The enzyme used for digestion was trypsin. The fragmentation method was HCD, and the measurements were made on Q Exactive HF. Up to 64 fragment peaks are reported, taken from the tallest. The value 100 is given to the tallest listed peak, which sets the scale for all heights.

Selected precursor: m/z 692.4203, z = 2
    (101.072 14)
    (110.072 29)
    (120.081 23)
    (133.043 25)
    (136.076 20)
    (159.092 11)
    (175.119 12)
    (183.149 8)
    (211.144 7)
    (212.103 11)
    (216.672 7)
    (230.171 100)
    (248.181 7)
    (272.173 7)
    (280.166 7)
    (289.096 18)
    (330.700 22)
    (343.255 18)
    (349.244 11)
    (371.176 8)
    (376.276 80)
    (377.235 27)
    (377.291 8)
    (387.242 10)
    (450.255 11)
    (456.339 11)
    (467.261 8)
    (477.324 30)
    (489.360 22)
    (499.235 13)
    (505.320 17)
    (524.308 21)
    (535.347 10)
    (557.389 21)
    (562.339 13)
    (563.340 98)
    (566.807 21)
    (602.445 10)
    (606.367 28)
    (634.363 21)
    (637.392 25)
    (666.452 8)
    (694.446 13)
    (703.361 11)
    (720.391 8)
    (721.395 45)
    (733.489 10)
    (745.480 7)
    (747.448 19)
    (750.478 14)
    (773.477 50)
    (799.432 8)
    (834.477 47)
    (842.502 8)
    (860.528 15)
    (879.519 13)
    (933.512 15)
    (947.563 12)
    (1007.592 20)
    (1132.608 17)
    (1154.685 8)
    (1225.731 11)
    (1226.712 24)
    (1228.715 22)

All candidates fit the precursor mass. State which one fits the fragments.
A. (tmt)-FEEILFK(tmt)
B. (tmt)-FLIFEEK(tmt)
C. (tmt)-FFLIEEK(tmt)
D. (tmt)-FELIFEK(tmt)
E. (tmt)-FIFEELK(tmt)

C
For the b and y ions, the match counts are 3 for A, 7 for B, 11 for C, 5 for D and 6 for E.

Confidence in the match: 99%
Annotated peaks: imm. F (120.08), cleaved tag (230.17), a1 (349.24), y1 (376.28), b1 (377.24), y2 (505.32), b2 (524.31), y3 (634.36), b3 (637.39), y4 (747.45), b4 (750.48), y5 (860.53), b5 (879.52), y6 (1007.59)